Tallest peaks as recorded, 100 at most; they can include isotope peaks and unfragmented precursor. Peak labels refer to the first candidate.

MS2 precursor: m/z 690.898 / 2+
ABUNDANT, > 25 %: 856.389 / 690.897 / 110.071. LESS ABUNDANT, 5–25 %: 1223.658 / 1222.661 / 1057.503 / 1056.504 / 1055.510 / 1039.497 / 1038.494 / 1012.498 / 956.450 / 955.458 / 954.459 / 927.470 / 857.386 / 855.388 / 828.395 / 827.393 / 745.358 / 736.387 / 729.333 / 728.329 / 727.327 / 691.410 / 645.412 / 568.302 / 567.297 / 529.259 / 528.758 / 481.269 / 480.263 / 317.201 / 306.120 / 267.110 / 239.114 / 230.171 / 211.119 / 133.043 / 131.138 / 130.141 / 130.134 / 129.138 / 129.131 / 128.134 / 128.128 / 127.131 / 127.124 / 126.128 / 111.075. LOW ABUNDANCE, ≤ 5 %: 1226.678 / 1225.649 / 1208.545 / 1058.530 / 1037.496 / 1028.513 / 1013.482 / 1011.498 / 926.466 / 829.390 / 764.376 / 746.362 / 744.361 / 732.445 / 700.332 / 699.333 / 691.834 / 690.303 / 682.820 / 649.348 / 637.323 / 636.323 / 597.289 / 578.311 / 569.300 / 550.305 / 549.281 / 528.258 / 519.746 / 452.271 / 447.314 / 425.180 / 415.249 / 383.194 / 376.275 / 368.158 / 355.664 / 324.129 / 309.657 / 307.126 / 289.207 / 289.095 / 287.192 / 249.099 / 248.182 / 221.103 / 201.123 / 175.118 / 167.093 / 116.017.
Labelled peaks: 376.275 y1 +K(tmt), 447.314 y2 +A, 645.412 y4 +PT, 732.445 y5 +S, 287.192 b1 +(tmt)-G, 415.249 b2 +Q, 578.311 b3 +Y, 649.348 b4 +A, 736.387 b5 +S, 690.897 precursor++, 230.171 whole tag, 126.128 tag reporter, 127.124 tag reporter, 127.131 tag reporter, 128.128 tag reporter, 128.134 tag reporter, 129.131 tag reporter, 129.138 tag reporter, 130.134 tag reporter, 130.141 tag reporter, 131.138 tag reporter
Leading candidate: (tmt)-GQYASPTAK(tmt)
Estimated confidence: very likely, 85%
Competing matches: -
Theoretical neutral mass: 1379.7815 Da
Matched intensity: 28%
Bond coverage: 7 of 8
Precursor neutral mass: 1379.781 Da
Peptide ends: one end was not made by the enzyme
Order not shown by the fragments: P6-T7

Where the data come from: Sampled organism(s): Homo sapiens. Sample conditions: material: vitreous humor. Cleaved with trypsin. Note that the data were acquired on Orbitrap Exploris 480 with HCD fragmentation.